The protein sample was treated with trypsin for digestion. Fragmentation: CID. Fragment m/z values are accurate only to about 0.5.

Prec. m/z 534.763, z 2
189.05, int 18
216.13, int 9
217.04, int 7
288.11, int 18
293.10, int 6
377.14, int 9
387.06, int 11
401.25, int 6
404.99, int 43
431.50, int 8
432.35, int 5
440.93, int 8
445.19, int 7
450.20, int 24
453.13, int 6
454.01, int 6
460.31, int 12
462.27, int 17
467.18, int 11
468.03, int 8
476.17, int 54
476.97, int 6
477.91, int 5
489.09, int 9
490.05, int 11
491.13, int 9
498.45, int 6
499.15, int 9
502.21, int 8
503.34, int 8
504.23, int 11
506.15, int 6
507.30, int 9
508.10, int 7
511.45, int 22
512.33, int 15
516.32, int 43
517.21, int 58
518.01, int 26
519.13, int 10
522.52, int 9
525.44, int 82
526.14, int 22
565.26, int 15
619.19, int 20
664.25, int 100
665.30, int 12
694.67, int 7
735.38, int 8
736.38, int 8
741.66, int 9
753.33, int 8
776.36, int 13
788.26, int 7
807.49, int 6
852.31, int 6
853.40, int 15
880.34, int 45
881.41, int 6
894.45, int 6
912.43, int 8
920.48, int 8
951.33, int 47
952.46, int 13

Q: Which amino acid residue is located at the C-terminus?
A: Valine, i.e. V.

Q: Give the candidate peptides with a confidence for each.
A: {"SKAYDVSEAV": 0.99}

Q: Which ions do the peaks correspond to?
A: y2 (189.05), b2 (216.13), y4 (404.99), b4 (450.20), b9^2 (476.17), y5 (504.23), precursor-H2O^2 (525.44), b5 (565.26), y6 (619.19), b6 (664.25), b6 isotope (665.30), a8 (852.31), y8 (853.40), b8 (880.34), b8 isotope (881.41), b9 (951.33), b9 isotope (952.46)

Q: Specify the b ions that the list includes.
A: b2, b4, b5, b6, b8 and b9.